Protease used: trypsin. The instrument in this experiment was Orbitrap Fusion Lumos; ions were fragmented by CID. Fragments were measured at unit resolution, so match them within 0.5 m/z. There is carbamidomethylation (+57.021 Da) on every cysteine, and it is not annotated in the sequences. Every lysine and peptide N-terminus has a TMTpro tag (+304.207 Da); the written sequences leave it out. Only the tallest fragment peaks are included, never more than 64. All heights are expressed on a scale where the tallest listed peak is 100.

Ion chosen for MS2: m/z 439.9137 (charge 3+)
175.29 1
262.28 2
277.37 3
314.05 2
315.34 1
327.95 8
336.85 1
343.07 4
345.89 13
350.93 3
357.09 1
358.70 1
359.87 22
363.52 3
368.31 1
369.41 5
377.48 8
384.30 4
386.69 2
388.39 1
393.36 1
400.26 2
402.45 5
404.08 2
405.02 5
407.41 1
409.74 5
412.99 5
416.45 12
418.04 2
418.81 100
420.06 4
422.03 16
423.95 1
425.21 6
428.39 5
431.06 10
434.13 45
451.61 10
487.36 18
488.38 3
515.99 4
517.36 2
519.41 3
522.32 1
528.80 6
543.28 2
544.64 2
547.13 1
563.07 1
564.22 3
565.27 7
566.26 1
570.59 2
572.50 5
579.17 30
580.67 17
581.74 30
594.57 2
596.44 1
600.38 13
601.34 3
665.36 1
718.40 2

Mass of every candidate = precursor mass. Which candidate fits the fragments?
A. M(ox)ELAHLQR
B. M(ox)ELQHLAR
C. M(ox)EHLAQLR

C, sequence M(ox)EHLAQLR. Matched ions (b and y): 8 for A, 5 for B and 12 for C.

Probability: 99%
Labelled peaks:
- b3++, 359.87
- y6++, 369.41
- y3 or b4++, 416.45
- b5++, 451.61
- y4, 487.36
- y4 13C, 488.38
- b6++, 515.99
- b7++, 572.50
- y5, 600.38
- y5 13C, 601.34